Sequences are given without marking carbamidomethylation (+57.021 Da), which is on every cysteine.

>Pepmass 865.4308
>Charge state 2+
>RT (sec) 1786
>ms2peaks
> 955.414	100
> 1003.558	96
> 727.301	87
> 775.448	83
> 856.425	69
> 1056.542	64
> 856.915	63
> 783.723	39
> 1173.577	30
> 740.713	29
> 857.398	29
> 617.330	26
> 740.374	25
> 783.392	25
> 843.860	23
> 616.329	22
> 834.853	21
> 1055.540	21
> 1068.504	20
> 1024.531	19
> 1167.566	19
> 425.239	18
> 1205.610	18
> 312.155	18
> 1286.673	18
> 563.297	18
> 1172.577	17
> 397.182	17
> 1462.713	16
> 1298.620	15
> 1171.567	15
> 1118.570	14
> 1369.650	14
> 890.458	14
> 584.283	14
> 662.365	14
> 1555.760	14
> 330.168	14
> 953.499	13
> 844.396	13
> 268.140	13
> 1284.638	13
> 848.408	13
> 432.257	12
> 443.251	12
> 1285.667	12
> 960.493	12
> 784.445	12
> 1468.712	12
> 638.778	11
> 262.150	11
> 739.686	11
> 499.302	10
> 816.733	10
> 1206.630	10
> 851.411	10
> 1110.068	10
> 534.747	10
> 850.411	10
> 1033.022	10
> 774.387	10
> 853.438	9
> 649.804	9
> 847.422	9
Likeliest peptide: [-17.0265]-QREQSDLDLVMAVSR (prob. 99%)
Elemental formula: C71H120N22O26S
Calculated mass: 1728.8465 Da
Error: +0.3 ppm
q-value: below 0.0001
Species: Myxococcus xanthus
Measured neutral mass: 1728.847 Da
Stretches of unproven order: Q1-R2, L7-D8
Identified fragments: 262.15 y2; 268.14 b2; 397.18 b3; 432.26 y4; 534.75 b9 2+; 563.30 y5; 584.28 b10 2+; 649.80 b11 2+; 662.37 y6; 727.30 b6; 775.45 y7; 856.43 parent-H2O 2+; 856.92 parent-NH3 2+; 955.41 b8; 1003.56 y9; 1068.50 b9; 1118.57 y10; 1167.57 b10; 1205.61 y11; 1298.62 b11; 1369.65 b12; 1462.71 y13; 1468.71 b13; 1555.76 b14

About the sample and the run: Origin (species): Myxococcus xanthus DK 1622. Recorded for this sample: strain: DK1622 background; material: cells. Enzyme: trypsin. Mass spectrometer: Orbitrap Exploris 480. Fragmentation method: HCD.